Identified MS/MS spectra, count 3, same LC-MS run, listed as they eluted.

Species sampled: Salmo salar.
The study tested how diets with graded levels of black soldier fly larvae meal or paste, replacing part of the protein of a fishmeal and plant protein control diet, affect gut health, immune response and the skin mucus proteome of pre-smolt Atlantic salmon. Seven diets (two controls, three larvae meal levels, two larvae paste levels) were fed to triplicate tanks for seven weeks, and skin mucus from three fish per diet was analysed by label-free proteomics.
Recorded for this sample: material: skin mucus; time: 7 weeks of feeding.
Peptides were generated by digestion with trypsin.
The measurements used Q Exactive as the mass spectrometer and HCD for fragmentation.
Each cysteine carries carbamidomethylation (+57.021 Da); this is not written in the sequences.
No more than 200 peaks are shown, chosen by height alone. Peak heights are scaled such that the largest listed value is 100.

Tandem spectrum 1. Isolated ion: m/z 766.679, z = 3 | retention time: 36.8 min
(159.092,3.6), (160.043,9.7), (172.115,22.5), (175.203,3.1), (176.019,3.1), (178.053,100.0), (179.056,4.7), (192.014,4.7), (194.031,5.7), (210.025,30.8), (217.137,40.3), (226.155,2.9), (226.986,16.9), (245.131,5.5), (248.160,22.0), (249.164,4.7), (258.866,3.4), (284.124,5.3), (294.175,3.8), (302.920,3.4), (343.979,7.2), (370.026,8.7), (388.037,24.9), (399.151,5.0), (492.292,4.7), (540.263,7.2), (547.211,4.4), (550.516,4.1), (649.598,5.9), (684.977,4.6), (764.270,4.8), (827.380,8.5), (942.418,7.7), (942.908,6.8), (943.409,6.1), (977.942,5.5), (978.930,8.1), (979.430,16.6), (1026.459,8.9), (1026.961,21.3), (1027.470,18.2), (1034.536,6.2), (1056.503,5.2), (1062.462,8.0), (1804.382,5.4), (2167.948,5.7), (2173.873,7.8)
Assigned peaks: 248.160 = y2 | 540.263 = y4 | 827.380 = y7 | 942.418 = y15²⁺ | 977.942 = y16²⁺ | 1026.459 = y17²⁺ | 245.131 = b2 | 217.137 = a2 | 284.124 = int PAD | 399.151 = int PADD | 249.164 = y2 isotope | 1026.961 = y17²⁺ isotope | 1027.470 = y17²⁺ 2nd isotope
ID: MLPADDCRYALYDATYETK selected as M+2, probable
Backbone bonds with an ion: 6 of 18 | Source protein: Cofilin-2 (COF2, B5X8Y0)

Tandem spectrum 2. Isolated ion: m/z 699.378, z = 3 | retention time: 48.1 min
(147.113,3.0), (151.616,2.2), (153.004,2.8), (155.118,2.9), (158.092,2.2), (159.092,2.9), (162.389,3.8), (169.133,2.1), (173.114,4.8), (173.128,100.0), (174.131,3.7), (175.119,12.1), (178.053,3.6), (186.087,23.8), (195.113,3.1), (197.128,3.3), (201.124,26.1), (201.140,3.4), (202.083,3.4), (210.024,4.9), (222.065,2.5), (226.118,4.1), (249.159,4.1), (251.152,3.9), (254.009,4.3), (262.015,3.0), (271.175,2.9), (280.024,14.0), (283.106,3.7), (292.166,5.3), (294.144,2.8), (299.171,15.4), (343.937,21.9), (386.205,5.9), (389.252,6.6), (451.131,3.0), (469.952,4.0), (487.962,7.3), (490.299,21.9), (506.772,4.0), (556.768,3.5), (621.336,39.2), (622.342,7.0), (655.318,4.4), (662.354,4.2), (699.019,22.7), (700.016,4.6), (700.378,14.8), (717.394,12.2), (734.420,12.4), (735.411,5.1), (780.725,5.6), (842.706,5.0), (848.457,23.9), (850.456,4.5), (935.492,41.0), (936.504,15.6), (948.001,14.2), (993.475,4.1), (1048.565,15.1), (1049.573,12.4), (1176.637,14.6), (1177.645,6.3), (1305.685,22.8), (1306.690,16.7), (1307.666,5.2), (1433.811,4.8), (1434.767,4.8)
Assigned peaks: 175.119 = y1 | 389.252 = y3 | 490.299 = y4 | 621.336 = y5 | 734.420 = y6 | 848.457 = y7 | 935.492 = y8 | 1048.565 = y9 | 1176.637 = y10 | 1305.685 = y11 | 717.394 = y12²⁺ | 948.001 = y16²⁺ | 201.124 = b2 | 386.205 = b4 | 662.354 = b6 | 158.092 = y1-NH3 | 271.175 = y2-NH3 | 173.128 = a2 | 186.087 = int GQ | 202.083 = int SN | 292.166 = int YK | 299.171 = int GQL | 174.131 = a2 isotope | 622.342 = y5 isotope | 1049.573 = y9 isotope | 1177.645 = y10 isotope | 1306.690 = y11 isotope
ID: TVGQLYKEQLSNLMTTLR selected as M+1, secure
Backbone bonds with an ion: 13 of 17

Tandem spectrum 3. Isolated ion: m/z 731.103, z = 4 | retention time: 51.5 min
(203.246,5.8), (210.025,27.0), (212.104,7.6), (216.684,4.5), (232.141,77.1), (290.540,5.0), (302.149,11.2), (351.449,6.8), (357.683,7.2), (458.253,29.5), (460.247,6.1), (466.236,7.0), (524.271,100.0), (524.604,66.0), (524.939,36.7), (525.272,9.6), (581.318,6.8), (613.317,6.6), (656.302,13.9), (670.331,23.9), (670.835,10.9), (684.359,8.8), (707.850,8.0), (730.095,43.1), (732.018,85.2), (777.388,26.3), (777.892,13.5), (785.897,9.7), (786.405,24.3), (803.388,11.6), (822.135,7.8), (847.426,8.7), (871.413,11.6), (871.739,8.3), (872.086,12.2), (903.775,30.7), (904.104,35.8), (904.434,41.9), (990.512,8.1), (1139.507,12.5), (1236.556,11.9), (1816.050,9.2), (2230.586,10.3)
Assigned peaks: 232.141 = y2 | 460.247 = y4 | 458.253 = y8²⁺ | 785.897 = y14²⁺ | 524.271 = y14³⁺ | 803.388 = y21³⁺ | 871.413 = y23³⁺ | 903.775 = y24³⁺ | 212.104 = b2 | 777.388 = y14-NH3²⁺ | 302.149 = int PGF | 656.302 = int PRDATD | 524.604 = y14³⁺ isotope | 524.939 = y14³⁺ 2nd isotope | 525.272 = y14³⁺ 3rd isotope | 777.892 = y14-NH3²⁺ isotope | 786.405 = y14²⁺ isotope | 904.104 = y24³⁺ isotope | 904.434 = y24³⁺ 2nd isotope
ID: NPPGFAFVEFEDPRDATDAVRELDGR selected as M+1, probable
Backbone bonds with an ion: 7 of 25